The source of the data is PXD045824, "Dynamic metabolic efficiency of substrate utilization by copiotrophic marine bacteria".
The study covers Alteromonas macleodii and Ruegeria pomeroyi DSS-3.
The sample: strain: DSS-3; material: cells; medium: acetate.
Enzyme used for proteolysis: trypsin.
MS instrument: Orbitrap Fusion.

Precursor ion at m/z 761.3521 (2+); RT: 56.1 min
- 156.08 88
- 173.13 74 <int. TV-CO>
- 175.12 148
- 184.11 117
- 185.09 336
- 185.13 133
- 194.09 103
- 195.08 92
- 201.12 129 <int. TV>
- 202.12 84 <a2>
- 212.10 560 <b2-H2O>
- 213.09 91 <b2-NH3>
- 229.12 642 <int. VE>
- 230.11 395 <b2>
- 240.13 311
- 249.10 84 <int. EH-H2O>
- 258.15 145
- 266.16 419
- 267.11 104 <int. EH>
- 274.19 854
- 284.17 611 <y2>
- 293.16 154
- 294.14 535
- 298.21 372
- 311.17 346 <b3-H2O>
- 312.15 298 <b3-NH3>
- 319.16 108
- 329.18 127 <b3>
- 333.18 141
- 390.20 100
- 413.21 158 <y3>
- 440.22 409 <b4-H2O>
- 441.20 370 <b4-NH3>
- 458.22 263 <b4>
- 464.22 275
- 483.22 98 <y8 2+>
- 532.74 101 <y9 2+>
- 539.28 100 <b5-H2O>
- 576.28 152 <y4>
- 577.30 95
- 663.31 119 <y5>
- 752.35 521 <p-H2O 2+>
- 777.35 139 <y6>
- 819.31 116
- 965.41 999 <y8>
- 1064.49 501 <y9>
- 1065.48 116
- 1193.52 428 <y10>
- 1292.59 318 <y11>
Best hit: QTVEVGMNSYEHK
Confidence in the match: near certain, 99%
Other contenders: none
Monoisotopic mass: 1520.6929 Da | Precursor error: -2.2 ppm | Intensity explained: 63% | Bond coverage: 9 of 12 | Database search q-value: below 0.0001 | Protein match: Bifunctional protein FolD 1/3 (folD1, Q5LNV2) | Residues: 57-69 | Protein's organism: Ruegeria pomeroyi | Residues whose order the peaks leave open: Q1-T2, G6-M7, H12-K13